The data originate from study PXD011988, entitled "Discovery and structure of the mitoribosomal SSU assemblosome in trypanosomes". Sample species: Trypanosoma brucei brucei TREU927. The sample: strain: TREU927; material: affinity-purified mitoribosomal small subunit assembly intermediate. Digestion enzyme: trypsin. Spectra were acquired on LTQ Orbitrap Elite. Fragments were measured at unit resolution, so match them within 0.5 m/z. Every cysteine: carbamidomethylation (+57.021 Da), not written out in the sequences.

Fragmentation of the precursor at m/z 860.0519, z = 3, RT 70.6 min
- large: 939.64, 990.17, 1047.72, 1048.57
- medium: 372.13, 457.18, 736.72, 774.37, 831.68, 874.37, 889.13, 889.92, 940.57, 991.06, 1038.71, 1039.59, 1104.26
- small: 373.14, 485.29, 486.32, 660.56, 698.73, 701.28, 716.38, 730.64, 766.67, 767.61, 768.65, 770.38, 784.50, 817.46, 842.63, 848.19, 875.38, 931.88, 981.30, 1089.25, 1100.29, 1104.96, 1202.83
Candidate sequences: {"(-17.03)-QFLIDTTDETCHLFGGFEHGDR": 0.99}
Precursor error: +4.2 ppm | Share of listed intensity explained: 64% | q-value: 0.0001 | Source protein: Uncharacterized protein (Tb08.5H5.480, Q57UJ2) | Protein positions: 626-647 | Species: Trypanosoma brucei | Observed mass: 2577.134 Da
Fragment annotation: 1047.72 [y18 2+]; 990.17 [y17 2+]; 939.64 [y16 2+]; 1104.26 [y19 2+]; 1038.71 [y18-H2O 2+ or b18-H2O 2+]; 889.13 [y15 2+]; 736.72 [y19 3+]; 372.13 [b3]; 831.68 [y14 2+]; 874.37 [y8]; 485.29 [b4]; 817.46 [y7]; 716.38 [y12 2+]; 701.28 [b6]; 875.38 [y8 13C]; 784.50 [b7-H2O]; 373.14 [b3 13C]